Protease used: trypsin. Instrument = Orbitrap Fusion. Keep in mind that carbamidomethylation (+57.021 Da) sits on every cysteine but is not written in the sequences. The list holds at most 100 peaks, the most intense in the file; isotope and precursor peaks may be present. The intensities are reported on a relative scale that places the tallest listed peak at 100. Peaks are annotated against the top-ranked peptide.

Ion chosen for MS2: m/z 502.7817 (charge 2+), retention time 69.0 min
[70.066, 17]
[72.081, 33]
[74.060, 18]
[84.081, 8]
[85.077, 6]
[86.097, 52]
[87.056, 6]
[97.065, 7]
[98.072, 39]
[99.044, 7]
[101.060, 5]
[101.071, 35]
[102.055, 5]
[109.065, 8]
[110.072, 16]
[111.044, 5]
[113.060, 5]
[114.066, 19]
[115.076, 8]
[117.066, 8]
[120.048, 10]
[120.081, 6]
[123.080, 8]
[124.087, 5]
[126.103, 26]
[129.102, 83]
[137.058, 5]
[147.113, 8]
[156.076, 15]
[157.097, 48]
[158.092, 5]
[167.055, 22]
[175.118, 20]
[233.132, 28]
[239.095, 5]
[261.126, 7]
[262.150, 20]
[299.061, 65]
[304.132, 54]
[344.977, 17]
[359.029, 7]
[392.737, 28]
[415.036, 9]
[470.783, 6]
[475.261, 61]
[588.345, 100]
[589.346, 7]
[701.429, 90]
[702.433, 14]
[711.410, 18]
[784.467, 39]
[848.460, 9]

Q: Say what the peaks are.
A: 175.118: y1+ | 262.150: y2+ | 475.261: y4+ | 588.345: y5+ | 701.429: y6+ | 848.460: y7+ | 157.097: b2+ | 304.132: b3+ | 158.092: y1-NH3+ | 784.467: y7-CH4SO+ | 129.102: a2+ | 470.783: precursor-CH4SO++ | 233.132: int(M(ox)L-CO) | 261.126: int(M(ox)L) | 72.081: imm V | 86.097: imm L/I | 87.056: imm N | 589.346: y5+ isotope | 702.433: y6+ isotope

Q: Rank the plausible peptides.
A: GVM(ox)LINVSR (0.99)

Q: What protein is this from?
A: Putative D-lactate dehydrogenase (CHLRE_07g324550v5, B0LUZ5), residues 303 to 311.

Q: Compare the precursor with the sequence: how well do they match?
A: The calculated m/z comes out at 502.7815, for an error of +0.4 ppm.

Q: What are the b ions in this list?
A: b2 and b3.

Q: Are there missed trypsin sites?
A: None were missed.